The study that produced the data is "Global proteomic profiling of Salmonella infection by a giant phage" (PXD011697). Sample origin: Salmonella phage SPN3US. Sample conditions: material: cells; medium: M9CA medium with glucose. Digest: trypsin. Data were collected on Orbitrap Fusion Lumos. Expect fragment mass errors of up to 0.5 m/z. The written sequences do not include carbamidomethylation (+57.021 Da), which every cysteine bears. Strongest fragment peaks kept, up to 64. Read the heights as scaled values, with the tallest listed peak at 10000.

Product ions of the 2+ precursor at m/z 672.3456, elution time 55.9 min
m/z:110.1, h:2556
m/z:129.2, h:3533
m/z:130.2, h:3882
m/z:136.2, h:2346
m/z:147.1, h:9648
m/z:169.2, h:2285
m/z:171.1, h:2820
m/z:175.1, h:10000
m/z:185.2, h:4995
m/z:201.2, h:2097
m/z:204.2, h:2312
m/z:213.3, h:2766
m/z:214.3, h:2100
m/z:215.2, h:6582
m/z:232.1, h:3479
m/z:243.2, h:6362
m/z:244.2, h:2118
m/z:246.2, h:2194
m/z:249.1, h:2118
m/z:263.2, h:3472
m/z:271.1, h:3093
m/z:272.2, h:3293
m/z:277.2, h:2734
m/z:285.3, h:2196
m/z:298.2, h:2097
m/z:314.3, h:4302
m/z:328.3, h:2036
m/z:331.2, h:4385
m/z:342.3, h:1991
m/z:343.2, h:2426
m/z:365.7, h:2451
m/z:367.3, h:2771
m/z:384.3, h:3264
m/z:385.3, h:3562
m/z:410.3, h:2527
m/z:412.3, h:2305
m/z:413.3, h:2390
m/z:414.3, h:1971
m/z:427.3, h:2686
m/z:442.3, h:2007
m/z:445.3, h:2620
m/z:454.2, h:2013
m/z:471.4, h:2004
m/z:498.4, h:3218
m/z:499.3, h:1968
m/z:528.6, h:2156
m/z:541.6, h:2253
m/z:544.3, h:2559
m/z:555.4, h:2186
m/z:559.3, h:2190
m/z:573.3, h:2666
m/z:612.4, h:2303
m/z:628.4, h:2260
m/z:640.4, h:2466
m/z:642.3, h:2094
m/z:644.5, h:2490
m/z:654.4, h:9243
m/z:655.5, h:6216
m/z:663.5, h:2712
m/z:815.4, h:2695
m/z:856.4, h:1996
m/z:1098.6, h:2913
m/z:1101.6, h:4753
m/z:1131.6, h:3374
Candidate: LEAN(deam)DDRIVAVQ - 60%; else LEANDDR(cit)IVAVQ - 35%
Marked peaks under the best match: 129.2 y1-H2O, 147.1 y1, 215.2 a2, 243.2 b2, 246.2 y2, 314.3 b3, 343.2 y6++, 412.3 b4-NH3, 544.3 b5, 642.3 b6-NH3, 663.5 parent-H2O++, 815.4 b7, 1098.6 b10, 1101.6 y10